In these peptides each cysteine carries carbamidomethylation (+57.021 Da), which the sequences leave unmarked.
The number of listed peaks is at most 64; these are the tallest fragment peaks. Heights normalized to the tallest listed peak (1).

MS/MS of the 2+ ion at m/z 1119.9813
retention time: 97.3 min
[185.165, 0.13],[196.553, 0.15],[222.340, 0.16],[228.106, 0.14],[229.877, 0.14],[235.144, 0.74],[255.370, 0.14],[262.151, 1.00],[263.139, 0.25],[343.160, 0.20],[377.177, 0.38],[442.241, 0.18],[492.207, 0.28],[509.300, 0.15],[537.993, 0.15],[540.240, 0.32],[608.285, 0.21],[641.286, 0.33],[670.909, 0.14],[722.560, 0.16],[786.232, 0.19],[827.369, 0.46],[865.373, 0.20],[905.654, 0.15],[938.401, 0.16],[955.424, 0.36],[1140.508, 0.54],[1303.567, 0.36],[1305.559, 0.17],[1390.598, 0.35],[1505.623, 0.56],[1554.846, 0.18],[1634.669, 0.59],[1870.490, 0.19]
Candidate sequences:
1. YVNDLEDSYGQQWTYDSR | 0.99
PTMs: none; Monoisotopic mass: 2237.9502 Da; Intensity explained: 72%; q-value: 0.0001
Ion assignments:
y2	262.151
a2	235.144
y13	1634.669
y12	1505.623
y9	1140.508
y6	827.369
b3	377.177
y10	1303.567
y7	955.424
y11	1390.598
y5	641.286
y4	540.240
b4	492.207
b2	263.139
int NDL	343.160
y14-H2O++	865.373
y7-NH3	938.401

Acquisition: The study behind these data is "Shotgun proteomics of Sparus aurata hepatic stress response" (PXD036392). Sample species: Sparus aurata. Experimental condition: material: liver; trial: net handling; time: 45 days. Proteins were subjected to digestion with trypsin. Measured on Q Exactive.